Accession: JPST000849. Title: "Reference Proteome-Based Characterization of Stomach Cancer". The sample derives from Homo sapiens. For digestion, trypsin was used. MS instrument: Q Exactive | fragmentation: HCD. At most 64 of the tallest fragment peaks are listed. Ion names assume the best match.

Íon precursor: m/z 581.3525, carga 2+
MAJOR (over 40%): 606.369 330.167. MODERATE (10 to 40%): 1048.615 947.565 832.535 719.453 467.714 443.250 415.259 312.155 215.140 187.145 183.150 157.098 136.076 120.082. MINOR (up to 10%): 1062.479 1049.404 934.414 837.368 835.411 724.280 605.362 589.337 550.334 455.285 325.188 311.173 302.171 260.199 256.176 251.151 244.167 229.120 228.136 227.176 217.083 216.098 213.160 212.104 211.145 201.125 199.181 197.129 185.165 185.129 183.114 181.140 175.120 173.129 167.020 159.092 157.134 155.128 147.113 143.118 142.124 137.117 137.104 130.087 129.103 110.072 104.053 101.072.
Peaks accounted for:
y1 +R[Label:13C(6)]	181.140
y5	606.369
y6 +L	719.453
y7 +L	832.535
y8 +D	947.565
y9 +T	1048.615
b2 +IT	215.140
b3 +D	330.167
b4 +L	443.250
y5-NH3	589.337
b2-H2O	197.129
b3-H2O	312.155
a2	187.145
a3	302.171
a4	415.259
int(LP-CO)	183.150
int(LL-CO)	199.181
int(DL-CO)	201.125
int(LP)	211.145
int(PN)	212.104
int(TD)	217.083
int(LL)	227.176
int(NI)	228.136
int(DL)	229.120
int(LPN)	325.188
Top candidate: ITDLLPNITR[Label:13C(6)]
Certainty: firm
Cleavages seen: 6 of 9; Taxon: Homo sapiens; Neutral mass: 1160.690 Da; Order not fixed by the main ion series: P6-T9